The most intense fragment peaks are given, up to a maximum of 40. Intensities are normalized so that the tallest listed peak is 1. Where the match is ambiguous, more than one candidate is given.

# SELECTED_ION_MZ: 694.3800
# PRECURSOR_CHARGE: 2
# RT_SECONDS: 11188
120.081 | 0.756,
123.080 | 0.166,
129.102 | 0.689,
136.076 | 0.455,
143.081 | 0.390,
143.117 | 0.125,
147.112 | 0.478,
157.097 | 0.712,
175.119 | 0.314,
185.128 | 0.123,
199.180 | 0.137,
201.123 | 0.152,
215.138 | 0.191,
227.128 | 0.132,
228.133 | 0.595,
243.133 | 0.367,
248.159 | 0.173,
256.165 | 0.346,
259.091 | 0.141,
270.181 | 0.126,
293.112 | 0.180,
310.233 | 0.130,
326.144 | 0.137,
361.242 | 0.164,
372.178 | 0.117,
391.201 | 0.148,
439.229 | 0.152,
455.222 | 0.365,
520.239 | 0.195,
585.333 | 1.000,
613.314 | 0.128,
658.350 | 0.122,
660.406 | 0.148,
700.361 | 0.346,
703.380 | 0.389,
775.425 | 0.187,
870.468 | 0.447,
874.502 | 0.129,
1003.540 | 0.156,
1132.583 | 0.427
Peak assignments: y1 = 147.112 | y2 = 248.159 | y3 = 361.242 | y5 = 660.406 | y6 = 775.425 | y7 = 874.502 | y8 = 1003.540 | y9 = 1132.583 | b1 = 143.081 | b2 = 256.165 | b5 = 613.314 | y1-H2O = 129.102
Proposed peptide: [Carbamyl]-VLEEVDWLITK
Confidence: 90%
Precursor error: +4.3 ppm
Cleavages seen: 9 of 10
Species: Homo sapiens
Measured neutral mass: 1386.745 Da
Order taken from the database: W7-L8

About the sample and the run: Species: Homo sapiens. Sample conditions: run type: fraction series; strain: HEK293; material: cells; dose: 1 mg peptide; fraction: 01. The protease used was trypsin. Fragmentation mode: HCD.